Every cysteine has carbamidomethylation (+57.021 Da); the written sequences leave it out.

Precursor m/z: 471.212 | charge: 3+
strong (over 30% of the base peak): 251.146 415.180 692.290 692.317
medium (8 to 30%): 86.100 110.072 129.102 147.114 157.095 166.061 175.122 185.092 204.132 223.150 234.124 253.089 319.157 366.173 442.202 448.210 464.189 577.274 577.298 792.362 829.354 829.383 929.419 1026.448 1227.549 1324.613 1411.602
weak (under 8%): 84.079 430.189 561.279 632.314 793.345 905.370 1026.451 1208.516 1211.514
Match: SPNSPHCAIES(+27.99)GK 90%
Monoisotopic mass: 1410.6198 Da; Bond coverage: 11 of 12; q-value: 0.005
Explained peaks:
147.114 → y1 +K
204.132 → y2 +G
319.157 → y3 +S(+27.99)
448.210 → y4 +E
561.279 → y5 +I
632.314 → y6 +A
792.362 → y7 +C
929.419 → y8 +H
1026.451 → y9 +P
1227.549 → y11 +NS
1324.613 → y12 +P
442.202 → y12+++
185.092 → b2 +SP
1208.516 → b11
129.102 → y1-H2O
430.189 → y4-H2O
157.095 → a2
110.072 → H immonium

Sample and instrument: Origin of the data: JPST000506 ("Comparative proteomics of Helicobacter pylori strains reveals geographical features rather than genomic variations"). Conditions of this sample: organism: Helicobacter pylori. The proteins were cleaved with trypsin.